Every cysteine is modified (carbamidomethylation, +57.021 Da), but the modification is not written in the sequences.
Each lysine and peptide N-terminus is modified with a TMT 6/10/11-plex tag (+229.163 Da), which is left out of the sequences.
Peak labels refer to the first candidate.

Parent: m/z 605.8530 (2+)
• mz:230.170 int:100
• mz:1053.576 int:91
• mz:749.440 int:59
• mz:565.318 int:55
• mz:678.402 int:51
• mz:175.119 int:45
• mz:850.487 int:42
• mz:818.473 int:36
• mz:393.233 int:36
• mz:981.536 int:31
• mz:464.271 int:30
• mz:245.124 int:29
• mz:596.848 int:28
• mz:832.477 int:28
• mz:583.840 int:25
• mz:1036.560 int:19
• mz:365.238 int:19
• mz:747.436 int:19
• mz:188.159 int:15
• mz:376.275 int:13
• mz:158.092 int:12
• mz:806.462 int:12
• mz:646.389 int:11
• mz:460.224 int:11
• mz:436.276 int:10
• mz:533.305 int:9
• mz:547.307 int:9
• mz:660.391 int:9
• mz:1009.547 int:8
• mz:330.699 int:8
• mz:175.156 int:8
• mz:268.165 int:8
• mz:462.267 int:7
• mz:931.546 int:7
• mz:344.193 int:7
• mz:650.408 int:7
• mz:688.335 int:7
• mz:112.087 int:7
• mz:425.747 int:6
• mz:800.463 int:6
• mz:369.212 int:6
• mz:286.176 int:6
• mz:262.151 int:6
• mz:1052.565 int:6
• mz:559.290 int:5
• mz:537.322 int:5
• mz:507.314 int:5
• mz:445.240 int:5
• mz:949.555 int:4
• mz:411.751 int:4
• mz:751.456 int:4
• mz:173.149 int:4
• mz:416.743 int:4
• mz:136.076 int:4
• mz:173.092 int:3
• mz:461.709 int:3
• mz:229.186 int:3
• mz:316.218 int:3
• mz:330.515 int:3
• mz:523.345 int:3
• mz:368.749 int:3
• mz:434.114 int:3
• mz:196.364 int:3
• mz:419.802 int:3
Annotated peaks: {"175.119": "y(1) +R", "262.151": "y(2) +S", "462.267": "y(4) +TV", "533.305": "y(5) +A", "646.389": "y(6) +L", "747.436": "y(7) +T", "818.473": "y(8) +A", "393.233": "b(1) +Y", "464.271": "b(2) +A", "565.318": "b(3) +T", "678.402": "b(4) +L", "749.440": "b(5) +A", "850.487": "b(6) +T", "949.555": "b(7) +V", "158.092": "y(1)-NH3", "245.124": "y(2)-NH3", "344.193": "y(3)-NH3", "445.240": "y(4)-NH3", "800.463": "y(8)-H2O", "547.307": "b(3)-H2O", "660.391": "b(4)-H2O", "832.477": "b(6)-H2O", "931.546": "b(7)-H2O", "365.238": "a(1)", "436.276": "a(2)", "537.322": "a(3)", "650.408": "a(4)", "596.848": "prec-H2O(2+)", "173.092": "int AT", "268.165": "int ATL-H2O", "286.176": "int ATL", "112.087": "imm R-NH3", "136.076": "imm Y", "230.170": "tag ion"}
Best candidate: YATLATVSR (confidence 99%)
Mods: only the fixed ones | Chemical formula: C51[13C]4H92N13[15N]O16 | Monoisotopic mass: 1209.6920 Da | Precursor mass error: -0.5 ppm | Bonds covered: 8 of 8 | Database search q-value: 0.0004 | From protein: Cytoplasmic dynein 1 heavy chain 1 (Dync1h1, Q9JHU4) | Organism: Mus musculus | Neutral mass: 1209.691 Da | Residues whose order the peaks leave open: none

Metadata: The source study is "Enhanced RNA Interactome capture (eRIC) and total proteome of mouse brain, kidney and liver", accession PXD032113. Species sampled: Mus musculus. Sample details: strain: C57BL/6J; genotype: wild type. Digestion enzyme: trypsin. Mass spectrometer used: Orbitrap Fusion Lumos.